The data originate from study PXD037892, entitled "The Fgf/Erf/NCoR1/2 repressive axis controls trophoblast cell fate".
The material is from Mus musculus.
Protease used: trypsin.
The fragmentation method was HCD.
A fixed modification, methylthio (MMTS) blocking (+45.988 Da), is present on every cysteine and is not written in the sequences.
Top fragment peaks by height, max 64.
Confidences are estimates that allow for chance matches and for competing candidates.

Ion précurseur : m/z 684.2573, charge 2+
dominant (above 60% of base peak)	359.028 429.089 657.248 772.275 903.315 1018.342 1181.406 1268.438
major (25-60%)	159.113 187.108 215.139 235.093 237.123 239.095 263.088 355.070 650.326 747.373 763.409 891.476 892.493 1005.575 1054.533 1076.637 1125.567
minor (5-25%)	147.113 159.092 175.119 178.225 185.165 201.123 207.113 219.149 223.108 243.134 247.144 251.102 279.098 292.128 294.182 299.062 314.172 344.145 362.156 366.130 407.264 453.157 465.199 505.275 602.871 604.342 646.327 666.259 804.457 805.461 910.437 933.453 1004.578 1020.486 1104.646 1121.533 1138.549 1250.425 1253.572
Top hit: VSYDMDGFCER (high, 99%)
Modifications: only the fixed ones
Elemental formula: C56H82N14O20S3
Matched intensity: 33%
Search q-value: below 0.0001
Taxon: Mus musculus
Neutral mass: 1366.500 Da
Identified fragments: [(175.119, "y1"), (453.157, "y3"), (657.248, "y5"), (772.275, "y6"), (903.315, "y7"), (1018.342, "y8"), (1181.406, "y9"), (1268.438, "y10"), (187.108, "b2"), (465.199, "b4"), (1250.425, "y10-H2O"), (159.113, "a2"), (366.130, "int. SYD")]